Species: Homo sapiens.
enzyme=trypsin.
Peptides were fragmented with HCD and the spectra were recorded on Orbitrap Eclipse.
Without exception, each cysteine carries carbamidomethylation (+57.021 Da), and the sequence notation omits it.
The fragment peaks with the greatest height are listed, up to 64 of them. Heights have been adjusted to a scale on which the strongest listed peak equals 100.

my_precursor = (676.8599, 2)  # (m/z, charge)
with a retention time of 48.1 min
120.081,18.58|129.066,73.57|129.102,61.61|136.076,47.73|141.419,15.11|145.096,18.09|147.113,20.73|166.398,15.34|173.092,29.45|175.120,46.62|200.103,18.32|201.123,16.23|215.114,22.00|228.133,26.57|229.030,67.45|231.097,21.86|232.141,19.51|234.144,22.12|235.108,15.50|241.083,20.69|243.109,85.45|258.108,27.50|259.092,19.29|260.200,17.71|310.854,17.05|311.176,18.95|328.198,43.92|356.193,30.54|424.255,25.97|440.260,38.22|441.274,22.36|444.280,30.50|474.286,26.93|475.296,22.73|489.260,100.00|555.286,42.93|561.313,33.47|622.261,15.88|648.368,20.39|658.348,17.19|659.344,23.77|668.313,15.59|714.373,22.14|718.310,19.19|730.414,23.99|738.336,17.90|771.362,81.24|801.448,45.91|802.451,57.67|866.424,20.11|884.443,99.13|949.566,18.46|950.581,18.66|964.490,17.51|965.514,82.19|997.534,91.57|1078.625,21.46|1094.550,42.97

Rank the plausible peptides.
GANILLTDHGDVK
Certainty: confident

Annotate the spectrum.
129.066 b2+, 129.102 y1-H2O+, 147.113 y1+, 215.114 a3+, 243.109 b3+, 328.198 a4+, 356.193 b4+, 555.286 y5+, 771.362 y7+, 884.443 y8+, 997.534 y9+

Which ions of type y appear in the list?
y1, y5, y7, y8 and y9.

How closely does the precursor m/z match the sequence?
The deviation from the calculated m/z of 676.8621 is -3.2 ppm.